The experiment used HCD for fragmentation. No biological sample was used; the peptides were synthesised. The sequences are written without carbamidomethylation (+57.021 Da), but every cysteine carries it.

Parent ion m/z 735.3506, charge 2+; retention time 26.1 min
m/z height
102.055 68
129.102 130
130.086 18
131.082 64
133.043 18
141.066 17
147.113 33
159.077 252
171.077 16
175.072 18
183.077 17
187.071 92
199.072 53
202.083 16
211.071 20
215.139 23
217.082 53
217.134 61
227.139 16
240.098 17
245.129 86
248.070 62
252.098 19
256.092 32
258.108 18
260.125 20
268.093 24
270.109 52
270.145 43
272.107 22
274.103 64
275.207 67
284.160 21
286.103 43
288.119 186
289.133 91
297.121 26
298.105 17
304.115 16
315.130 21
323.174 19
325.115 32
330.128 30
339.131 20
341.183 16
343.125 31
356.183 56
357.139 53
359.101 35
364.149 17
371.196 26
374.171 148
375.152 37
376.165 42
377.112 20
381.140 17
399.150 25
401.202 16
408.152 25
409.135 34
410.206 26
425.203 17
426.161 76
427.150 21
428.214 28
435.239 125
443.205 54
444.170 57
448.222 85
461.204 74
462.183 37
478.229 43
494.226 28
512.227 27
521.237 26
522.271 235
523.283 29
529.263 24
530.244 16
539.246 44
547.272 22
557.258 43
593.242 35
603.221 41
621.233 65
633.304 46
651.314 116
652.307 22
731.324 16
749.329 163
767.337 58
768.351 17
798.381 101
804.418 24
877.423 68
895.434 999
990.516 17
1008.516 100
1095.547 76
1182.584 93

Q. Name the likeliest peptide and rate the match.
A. TGESSLPFESCKK [0.99]

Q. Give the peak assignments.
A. 147.113 is y(1)+ +K | 275.207 is y(2)+ +K | 435.239 is y(3)+ +C | 522.271 is y(4)+ +S | 651.314 is y(5)+ +E | 798.381 is y(6)+ +F | 895.434 is y(7)+ +P | 448.222 is y(7)++ | 1008.516 is y(8)+ +L | 1095.547 is y(9)+ +S | 1182.584 is y(10)+ +S | 159.077 is b(2)+ +TG | 288.119 is b(3)+ +E | 375.152 is b(4)+ +S | 462.183 is b(5)+ +S | 129.102 is y(1)-H2O+ | 130.086 is y(1)-NH3+ | 633.304 is y(5)-H2O+ | 877.423 is y(7)-H2O+ | 990.516 is y(8)-H2O+ | 141.066 is b(2)-H2O+ | 270.109 is b(3)-H2O+ | 357.139 is b(4)-H2O+ | 444.170 is b(5)-H2O+ | 557.258 is b(6)-H2O+ | 131.082 is a(2)+ | 260.125 is a(3)+ | 175.072 is int SS | 187.071 is int GE | 199.072 is int ES-H2O | 217.082 is int ES | 217.134 is int PF-CO | 245.129 is int PF | 248.070 is int SC | 256.092 is int GES-H2O | 274.103 is int GES | 286.103 is int ESS-H2O | 289.133 is int CK | 304.115 is int ESS | 359.101 is int ESC-H2O | 364.149 is int FES | 374.171 is int PFE | 376.165 is int SCK | 377.112 is int ESC | 461.204 is int PFES | 621.233 is int PFESC | 749.329 is int PFESCK | 102.055 is imm. E | 133.043 is imm. C(cam)

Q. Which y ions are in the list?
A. y1, y2, y3, y4, y5, y6, y7, y8, y9 and y10.